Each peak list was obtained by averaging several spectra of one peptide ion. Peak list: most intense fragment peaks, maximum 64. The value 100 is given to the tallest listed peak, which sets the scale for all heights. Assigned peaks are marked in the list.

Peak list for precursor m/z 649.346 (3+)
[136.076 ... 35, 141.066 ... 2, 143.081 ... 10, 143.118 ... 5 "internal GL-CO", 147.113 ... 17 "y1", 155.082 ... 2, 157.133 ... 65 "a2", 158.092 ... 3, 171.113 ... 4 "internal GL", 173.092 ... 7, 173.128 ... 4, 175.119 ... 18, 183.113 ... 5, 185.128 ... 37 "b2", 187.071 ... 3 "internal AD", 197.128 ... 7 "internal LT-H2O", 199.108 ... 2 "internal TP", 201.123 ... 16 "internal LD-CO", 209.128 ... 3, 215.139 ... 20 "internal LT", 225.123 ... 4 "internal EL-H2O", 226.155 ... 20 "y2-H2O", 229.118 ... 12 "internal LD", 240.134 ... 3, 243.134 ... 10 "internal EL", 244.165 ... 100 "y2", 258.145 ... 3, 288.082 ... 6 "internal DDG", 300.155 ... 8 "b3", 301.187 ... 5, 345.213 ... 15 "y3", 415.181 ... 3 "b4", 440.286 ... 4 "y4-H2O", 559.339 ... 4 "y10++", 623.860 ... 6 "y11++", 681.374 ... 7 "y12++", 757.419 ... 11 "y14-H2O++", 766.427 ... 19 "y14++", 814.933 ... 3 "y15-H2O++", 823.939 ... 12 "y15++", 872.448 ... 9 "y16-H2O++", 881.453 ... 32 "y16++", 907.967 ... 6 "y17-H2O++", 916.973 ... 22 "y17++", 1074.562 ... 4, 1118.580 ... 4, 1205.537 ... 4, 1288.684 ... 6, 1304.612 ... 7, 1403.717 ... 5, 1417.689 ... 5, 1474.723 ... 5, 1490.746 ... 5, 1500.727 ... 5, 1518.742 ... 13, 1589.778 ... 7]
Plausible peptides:
- LADDGLDELRFSGVLTPK | firm, 99%
Chemical formula: C86H140N22O29
Share of listed intensity explained: 74%
Bonds covered: 10 of 17
Source protein: Phosphomethylpyrimidine synthase (thiC, P30136)
Protein positions: 122-139
Taxon: Escherichia coli

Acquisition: Organism(s): Escherichia coli. Precursor fragmentation: HCD.